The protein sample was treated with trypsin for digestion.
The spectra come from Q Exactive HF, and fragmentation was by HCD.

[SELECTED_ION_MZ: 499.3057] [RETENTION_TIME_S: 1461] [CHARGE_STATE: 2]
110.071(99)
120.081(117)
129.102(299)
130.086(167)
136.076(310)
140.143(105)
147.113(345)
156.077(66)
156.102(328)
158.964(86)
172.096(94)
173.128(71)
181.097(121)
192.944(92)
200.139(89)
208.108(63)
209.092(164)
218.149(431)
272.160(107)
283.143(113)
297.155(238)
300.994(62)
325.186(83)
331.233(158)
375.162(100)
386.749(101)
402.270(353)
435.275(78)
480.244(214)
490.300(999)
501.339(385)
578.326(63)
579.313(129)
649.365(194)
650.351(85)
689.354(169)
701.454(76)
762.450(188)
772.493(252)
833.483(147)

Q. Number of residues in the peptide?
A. The peptide is 9 residues long.

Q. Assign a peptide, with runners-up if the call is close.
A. QPAK[Lactyl]VAIAK 0.90

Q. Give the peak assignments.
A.
y1-H2O 129.102
y1-NH3 130.086
y1 147.113
y2-H2O 200.139
b2-H2O 208.108
b2-NH3 209.092
y2 218.149
int. AK[Lactyl] 272.160
b3 297.155
b6-H2O^2 325.186
y3 331.233
y7^2 386.749
y4 402.270
y8^2 435.275
b4-NH3 480.244
p-H2O^2 490.300
y5 501.339
b5-H2O 578.326
b5-NH3 579.313
b6-H2O 649.365
b6-NH3 650.351
y6 701.454
b7-H2O 762.450
y7 772.493
b8-H2O 833.483

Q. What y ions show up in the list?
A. y1, y2, y3, y4, y5, y6, y7 and y8.

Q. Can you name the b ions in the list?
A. b3.

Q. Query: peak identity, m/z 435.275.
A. The peak at m/z 435.275 is y8^2: the last 8 residues (PAKVAIAK), charge 2+.

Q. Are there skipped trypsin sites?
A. Missed cleavages: none.